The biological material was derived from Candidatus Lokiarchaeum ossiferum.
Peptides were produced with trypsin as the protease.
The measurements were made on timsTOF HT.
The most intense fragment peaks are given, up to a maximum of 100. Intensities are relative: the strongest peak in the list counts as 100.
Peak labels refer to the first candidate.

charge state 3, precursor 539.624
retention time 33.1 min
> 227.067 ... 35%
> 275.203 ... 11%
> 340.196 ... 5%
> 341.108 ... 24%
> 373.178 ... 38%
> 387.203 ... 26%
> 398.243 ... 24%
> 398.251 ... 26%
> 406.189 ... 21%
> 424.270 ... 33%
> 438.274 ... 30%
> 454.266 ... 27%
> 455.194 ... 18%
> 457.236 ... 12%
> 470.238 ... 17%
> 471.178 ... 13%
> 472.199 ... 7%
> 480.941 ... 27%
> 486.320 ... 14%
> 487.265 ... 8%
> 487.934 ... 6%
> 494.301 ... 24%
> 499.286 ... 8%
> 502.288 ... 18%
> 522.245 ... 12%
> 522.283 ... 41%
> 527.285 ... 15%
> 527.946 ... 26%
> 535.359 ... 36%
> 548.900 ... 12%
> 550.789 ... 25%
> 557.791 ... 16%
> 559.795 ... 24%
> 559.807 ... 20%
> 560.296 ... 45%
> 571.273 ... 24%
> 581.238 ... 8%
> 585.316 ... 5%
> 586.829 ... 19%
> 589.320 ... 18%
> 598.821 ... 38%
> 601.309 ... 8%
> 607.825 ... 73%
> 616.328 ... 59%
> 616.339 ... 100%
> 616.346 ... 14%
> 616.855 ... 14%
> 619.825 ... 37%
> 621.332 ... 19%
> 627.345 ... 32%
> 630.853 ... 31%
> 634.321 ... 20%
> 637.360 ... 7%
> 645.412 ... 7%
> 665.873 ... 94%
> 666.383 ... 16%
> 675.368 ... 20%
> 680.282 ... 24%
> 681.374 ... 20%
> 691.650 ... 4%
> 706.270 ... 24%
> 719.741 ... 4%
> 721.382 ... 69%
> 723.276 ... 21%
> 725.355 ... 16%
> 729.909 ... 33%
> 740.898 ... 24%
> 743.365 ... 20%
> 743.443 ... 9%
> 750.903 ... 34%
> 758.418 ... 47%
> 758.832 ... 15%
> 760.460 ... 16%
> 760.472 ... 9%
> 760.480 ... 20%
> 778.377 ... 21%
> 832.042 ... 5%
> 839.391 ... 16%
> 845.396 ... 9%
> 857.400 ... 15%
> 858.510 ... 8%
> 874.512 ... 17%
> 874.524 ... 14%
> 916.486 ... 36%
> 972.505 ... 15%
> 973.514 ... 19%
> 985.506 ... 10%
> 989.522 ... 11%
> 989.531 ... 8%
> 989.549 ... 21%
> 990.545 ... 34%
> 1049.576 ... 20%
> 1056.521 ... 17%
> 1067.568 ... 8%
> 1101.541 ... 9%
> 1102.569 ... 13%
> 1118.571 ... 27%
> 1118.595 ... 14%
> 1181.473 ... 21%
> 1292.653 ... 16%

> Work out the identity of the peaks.
y2 275.203, y4 535.359, y6 760.472, y7 874.512, y8 989.549, y9 1118.595, y9(2+) 559.795, y10(2+) 616.339, y11(2+) 665.873, y12(2+) 729.909, y13(2+) 758.418, b5 499.286, b7 743.365, b8 857.400, y6-NH3 743.443, y8-NH3 972.505, y9-NH3 1101.541, y9-H2O(2+) 550.789, y10-NH3(2+) 607.825, y12-NH3(2+) 721.382, b7-H2O 725.355, b8-H2O 839.391, internal GQVI 398.243

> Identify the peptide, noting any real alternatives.
TGQVIEDNPQFLKK (99%)

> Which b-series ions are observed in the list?
b5, b7 and b8.

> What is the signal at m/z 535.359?
m/z 535.359 is due to y4, that is, the last 4 residues (FLKK), charge 1+.

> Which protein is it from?
Elongation factor 1-alpha (tuf, A0ABY6HQ50), residues 374 to 387.

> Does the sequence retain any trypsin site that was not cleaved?
The missed-cleavage count is 1, with no cut after K13.